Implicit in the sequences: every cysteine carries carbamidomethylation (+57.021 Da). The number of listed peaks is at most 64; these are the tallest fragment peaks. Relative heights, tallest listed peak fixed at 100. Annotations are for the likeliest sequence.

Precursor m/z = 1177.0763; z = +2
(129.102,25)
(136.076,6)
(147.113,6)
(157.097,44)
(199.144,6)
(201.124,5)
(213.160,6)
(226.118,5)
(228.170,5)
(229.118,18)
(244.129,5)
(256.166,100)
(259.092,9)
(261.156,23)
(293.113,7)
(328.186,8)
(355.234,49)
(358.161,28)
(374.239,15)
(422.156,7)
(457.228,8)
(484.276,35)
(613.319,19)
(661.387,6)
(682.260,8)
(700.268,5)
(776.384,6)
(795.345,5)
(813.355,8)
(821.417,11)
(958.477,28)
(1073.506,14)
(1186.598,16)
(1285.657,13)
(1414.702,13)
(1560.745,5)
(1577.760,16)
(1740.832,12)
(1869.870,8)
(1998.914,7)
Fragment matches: y1 +K (147.113), y2 +N (261.156), y3 +L (374.239), y6 +SSI (661.387), y7 +C (821.417), y8 +H (958.477), y9 +D (1073.506), y10 +L (1186.598), y11 +V (1285.657), y12 +E (1414.702), y13 +Y (1577.760), y14 +Y (1740.832), y15 +E (1869.870), y16 +E (1998.914), b1 +(+43.01)-L (157.097), b2 +V (256.166), b3 +V (355.234), b4 +E (484.276), b5 +E (613.319), b6 +Y (776.384), y2-NH3 (244.129), y13-NH3 (1560.745), a1 (129.102), a2 (228.170), internal-VV (199.144), internal-SI (201.124), internal-VL (213.160), internal-VE (229.118), internal-EE (259.092), internal-EY (293.113), internal-VVE (328.186), internal-VEE (358.161), internal-EEY (422.156), internal-VVEE (457.228), immonium Y (136.076)
Best match: (+43.01)-LVVEEYYEVLDHCSSILNK
Match confidence: 0.99
Modified residues: carbamylation on the N-terminus; Molecular formula: C104H161N25O35S; Bond coverage: 16 of 18; Protein's organism: Homo sapiens; Measured neutral mass: 2352.138 Da

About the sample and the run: Organism(s): Homo sapiens. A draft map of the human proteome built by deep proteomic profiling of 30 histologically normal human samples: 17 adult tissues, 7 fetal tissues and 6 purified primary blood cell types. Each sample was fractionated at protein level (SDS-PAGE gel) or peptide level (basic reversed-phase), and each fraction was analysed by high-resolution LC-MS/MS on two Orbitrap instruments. Experimental condition: clinical group: histologically normal; time: adult; material: monocytes; extract: basic reversed-phase peptide fractionation; method: basic reversed-phase fractionation, LTQ Orbitrap Elite; fraction: 13. Digestion was done with trypsin. Which fragmentation method? HCD.